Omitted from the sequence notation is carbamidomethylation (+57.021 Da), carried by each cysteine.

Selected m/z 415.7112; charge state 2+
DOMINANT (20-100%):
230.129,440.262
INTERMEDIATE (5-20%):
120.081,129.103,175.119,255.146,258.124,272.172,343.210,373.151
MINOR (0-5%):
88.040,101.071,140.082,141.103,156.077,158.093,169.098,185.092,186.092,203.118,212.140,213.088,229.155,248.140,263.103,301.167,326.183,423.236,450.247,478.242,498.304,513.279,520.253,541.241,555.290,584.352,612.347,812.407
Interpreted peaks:
| m/z | ion |
|---|---|
| 175.119 | y1 |
| 272.172 | y2 |
| 343.210 | y3 |
| 440.262 | y4 |
| 555.290 | y5 |
| 158.093 | y1-NH3 |
| 255.146 | y2-NH3 |
| 326.183 | y3-NH3 |
| 423.236 | y4-NH3 |
| 258.124 | b2-H2O |
| 373.151 | b3-H2O |
| 541.241 | b5-H2O |
| 101.071 | a1 |
| 248.140 | a2 |
| 141.103 | PA-CO internal |
| 169.098 | PA internal |
| 185.092 | DP-CO internal |
| 213.088 | DP internal |
| 263.103 | FD internal |
| 88.040 | imm. D |
| 120.081 | imm. F |
Best hit: QFDPAPR, almost certain, 99%
Molecular formula: C37H55N11O11 | Mass error: -0.5 ppm | Explained intensity: 78% | Bond coverage: 5 of 6 | Species: Caenorhabditis elegans | Precursor neutral mass: 829.408 Da | Specificity: one end was not made by the enzyme | Residues the ladder does not order: Q1-F2

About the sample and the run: Source species: Caenorhabditis elegans. Sample conditions: strain: syp-4::ha(ie29); gfp::cosa-1(meIs8); genotype: HA-tagged SYP-4, GFP-tagged COSA-1; material: meiotic nuclei from germline; time: young adult (48 hours after L1); medium: peptone-enriched nematode growth medium with E. coli OP50; treatment: bait: anti-HA antibody (SYP-4::HA); extract: anti-HA immunoprecipitation, in-gel digestion. Digestion enzyme: chymotrypsin.